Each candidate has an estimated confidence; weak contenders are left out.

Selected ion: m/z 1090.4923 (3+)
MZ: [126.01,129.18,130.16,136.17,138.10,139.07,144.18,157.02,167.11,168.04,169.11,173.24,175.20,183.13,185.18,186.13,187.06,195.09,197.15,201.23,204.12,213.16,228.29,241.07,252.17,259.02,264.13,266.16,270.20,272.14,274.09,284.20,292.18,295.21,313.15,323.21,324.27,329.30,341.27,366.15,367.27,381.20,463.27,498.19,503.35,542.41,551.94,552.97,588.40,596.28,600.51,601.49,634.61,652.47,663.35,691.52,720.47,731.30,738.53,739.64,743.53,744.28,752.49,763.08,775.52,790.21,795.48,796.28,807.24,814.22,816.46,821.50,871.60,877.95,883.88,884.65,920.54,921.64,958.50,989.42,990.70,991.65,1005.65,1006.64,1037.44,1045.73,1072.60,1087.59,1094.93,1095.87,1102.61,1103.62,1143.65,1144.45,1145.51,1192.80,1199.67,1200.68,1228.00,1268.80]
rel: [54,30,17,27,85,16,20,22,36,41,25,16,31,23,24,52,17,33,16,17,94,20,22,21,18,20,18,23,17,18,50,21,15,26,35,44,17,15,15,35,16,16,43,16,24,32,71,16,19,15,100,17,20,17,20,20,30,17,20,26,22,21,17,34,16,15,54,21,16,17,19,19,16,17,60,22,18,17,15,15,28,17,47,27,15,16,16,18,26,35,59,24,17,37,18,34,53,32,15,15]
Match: AIQAGC[Carbamidomethyl]SQEEDSVSLQSLS[Phospho]PPPSTGSLSNSR, highly likely, 85%; alternatively AIQAGC[Carbamidomethyl]SQEEDSVSLQS[Phospho]LSPPPSTGSLSNSR, less likely, 5%
The peaks do not settle the modification site.
Calculated mass: 3268.4555 Da
From protein: Disks large-associated protein 4 (DLGAP4, Q9Y2H0)
Location: 516-546
Species: Homo sapiens
Observed mass: 3268.455 Da
What each peak is (best match):
* 175.20 = y1
* 185.18 = b2
* 295.21 = b3-H2O
* 313.15 = b3
* 463.27 = y4
* 503.35 = y10 2+
* 551.94 = y11 2+
* 600.51 = y12 2+
* 663.35 = y6
* 720.47 = y7
* 816.46 = b8
* 821.50 = y8
* 1005.65 = y10
* 1006.64 = y10 iso1
* 1102.61 = y11
* 1103.62 = y11 iso1
* 1199.67 = y12
* 1200.68 = y12 iso1

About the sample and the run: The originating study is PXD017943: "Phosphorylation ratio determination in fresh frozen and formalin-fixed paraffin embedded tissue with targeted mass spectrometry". Origin (species): Homo sapiens. Sample conditions: material: fresh frozen brain tissue; clinical group: normal brain. Data acquired on Orbitrap Fusion Lumos. Low-resolution MS/MS; allow 0.5 m/z on fragment masses.